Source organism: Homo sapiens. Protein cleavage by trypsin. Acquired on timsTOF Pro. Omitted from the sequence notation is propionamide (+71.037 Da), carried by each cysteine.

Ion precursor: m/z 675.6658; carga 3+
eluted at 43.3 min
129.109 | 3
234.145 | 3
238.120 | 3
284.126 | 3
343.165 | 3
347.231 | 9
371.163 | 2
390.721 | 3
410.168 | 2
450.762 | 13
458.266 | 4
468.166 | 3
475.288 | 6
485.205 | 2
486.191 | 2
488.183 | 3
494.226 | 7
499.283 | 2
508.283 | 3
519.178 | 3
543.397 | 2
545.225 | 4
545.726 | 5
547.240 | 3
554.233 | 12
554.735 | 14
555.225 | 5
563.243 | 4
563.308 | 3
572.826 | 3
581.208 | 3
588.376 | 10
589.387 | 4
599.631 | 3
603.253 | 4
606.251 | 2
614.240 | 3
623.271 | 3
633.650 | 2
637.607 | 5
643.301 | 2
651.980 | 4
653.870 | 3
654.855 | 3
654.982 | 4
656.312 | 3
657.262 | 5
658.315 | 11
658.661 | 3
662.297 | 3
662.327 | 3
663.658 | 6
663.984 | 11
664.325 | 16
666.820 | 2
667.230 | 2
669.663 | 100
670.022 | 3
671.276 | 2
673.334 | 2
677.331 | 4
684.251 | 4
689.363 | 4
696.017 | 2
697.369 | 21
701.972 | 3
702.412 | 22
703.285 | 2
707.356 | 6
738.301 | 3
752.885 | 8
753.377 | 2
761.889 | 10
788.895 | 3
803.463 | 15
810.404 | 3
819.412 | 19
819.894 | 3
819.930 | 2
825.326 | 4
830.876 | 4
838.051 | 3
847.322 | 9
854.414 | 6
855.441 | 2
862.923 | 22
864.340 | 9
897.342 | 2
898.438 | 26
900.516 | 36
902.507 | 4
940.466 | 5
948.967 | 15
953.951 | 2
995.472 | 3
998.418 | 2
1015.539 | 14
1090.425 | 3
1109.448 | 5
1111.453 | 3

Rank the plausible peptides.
{"QTASDESYKDPTNIQLSK": "almost certain, 99%"}

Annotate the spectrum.
234.145: y2, 284.126: b3-NH3, 347.231: y3, 371.163: b4-NH3, 450.762: y8²⁺, 458.266: y4-NH3, 475.288: y4, 485.205: b5-H2O, 486.191: b5-NH3, 494.226: internal SYKD, 508.283: y9²⁺, 554.233: b10-H2O²⁺, 554.735: b10-NH3²⁺, 563.243: b10²⁺, 563.308: y10-H2O²⁺, 588.376: y5, 603.253: b11-NH3²⁺, 614.240: b6-H2O, 662.297: b12²⁺, 669.663: parent-H2O³⁺, 697.369: y12²⁺, 702.412: y6, 752.885: y13-H2O²⁺, 753.377: y13-NH3²⁺, 761.889: y13²⁺, 803.463: y7, 810.404: y14-H2O²⁺, 819.412: y14²⁺, 830.876: b15-H2O²⁺, 854.414: y15-NH3²⁺, 862.923: y15²⁺, 864.340: b8-H2O, 898.438: y16²⁺, 900.516: y8, 940.466: y17-NH3²⁺, 948.967: y17²⁺, 1015.539: y9

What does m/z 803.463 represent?
The peak at m/z 803.463 is the ion y7, which here means the last 7 residues (TNIQLSK), charge 1+.

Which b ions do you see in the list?
b10 and b12.

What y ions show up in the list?
y2, y3, y4, y5, y6, y7, y8, y9, y12, y13, y14, y15, y16 and y17.

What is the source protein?
Isoform 2 of Spectrin alpha chain, non-erythrocytic 1 (SPTAN1, Q13813-2), residues 1572 to 1589.